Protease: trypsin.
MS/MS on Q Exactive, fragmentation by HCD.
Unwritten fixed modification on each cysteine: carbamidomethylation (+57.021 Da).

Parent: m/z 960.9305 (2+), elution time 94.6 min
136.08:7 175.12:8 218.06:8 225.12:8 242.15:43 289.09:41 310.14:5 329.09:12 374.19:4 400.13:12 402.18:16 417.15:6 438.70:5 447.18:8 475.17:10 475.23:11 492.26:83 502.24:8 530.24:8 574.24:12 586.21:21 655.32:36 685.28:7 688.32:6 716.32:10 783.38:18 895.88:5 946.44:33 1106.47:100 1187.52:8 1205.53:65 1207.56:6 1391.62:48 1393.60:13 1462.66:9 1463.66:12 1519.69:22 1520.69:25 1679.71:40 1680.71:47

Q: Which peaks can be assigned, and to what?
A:
ion	m/z
y1 +R	175.12
y4 +PGY	492.26
y5 +Y	655.32
y6 +Q	783.38
y7 +Y	946.44
y8 +C	1106.47
y9 +V	1205.53
y10 +W	1391.62
y11 +A	1462.66
y13 +CG	1679.71
b2 +IQ	242.15
b3 +C	402.18
b5 +GA	530.24
b6 +W	716.32
y4-NH3	475.23
y14-NH3^2	895.88
b2-NH3	225.12
a3	374.19
a5	502.24
internal-CG	218.06
internal-QC	289.09
internal-CGAW	475.17
imm Y	136.08
y11 iso1	1463.66
y13 iso1	1680.71

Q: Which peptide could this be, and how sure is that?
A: IQCGAWVCYQYPGYR
Match probability: 99%
Competing matches: none found

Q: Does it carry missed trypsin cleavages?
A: Missed sites: 0.

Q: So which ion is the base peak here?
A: The signal at m/z 1106.47 is annotated y8: the last 8 residues (CYQYPGYR), charge 1+.

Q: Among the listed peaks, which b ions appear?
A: b2, b3, b5 and b6.

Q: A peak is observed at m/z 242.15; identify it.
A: Assignment for m/z 242.15: b2, i.e. the first 2 residues (IQ), charge 1+.